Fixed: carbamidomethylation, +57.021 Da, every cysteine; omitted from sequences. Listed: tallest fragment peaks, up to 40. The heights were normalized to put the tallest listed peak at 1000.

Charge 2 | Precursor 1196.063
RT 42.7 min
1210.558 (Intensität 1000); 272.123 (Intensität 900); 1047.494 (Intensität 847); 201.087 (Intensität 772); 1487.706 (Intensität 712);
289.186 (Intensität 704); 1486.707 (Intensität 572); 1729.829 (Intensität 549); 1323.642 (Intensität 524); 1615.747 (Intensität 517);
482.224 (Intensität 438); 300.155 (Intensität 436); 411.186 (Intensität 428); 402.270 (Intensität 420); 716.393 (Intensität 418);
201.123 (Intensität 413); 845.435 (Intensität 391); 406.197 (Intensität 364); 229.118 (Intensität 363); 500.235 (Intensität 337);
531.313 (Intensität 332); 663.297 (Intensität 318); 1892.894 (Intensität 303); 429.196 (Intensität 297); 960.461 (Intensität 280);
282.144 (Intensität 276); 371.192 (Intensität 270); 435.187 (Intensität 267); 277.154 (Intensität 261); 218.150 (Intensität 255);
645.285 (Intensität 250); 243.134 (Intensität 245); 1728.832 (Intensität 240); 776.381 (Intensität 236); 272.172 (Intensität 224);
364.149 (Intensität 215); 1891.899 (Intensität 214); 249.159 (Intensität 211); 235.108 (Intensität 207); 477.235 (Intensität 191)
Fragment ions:
218.150,y2 +AK
289.186,y3 +A
402.270,y4 +I
531.313,y5 +E
716.393,y7 +GQ
845.435,y8 +E
960.461,y9 +D
1047.494,y10 +S
1210.558,y11 +Y
1323.642,y12 +L
1486.707,y13 +Y
1615.747,y14 +E
1728.832,y15 +L
1891.899,y16 +Y
229.118,b2 +EV
300.155,b3 +A
429.196,b4 +E
500.235,b5 +A
663.297,b6 +Y
776.381,b7 +L
282.144,b3-H2O
411.186,b4-H2O
482.224,b5-H2O
645.285,b6-H2O
201.123,a2
201.087,AE internal
235.108,AY internal
243.134,LE internal
249.159,YL-CO internal
272.123,AEA internal
277.154,YL internal
364.149,EAY internal
371.192,QEI internal
406.197,YLE internal
435.187,AEAY internal
477.235,EAYL internal
1487.706,y13 13C
1892.894,y16 13C
Best match: EVAEAYLEYLYSDEGQEIAAK
Reliability: very high, 99%
PTMs: none; Molecular formula: C107H159N23O39; Theoretical neutral mass: 2390.1166 Da; Cleavages seen: 17 of 20; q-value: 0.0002; Source protein: Sulfate ABC transporter, periplasmic sulfate-binding protein (Cthe_2531, A3DIF4); Protein positions: 282-302; Stretches of unproven order: E1-V2, G15-Q16, A20-K21

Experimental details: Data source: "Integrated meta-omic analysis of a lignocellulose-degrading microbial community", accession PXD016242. Proteins were cut into peptides with trypsin. Peptides were fragmented with HCD and the spectra were recorded on Q Exactive.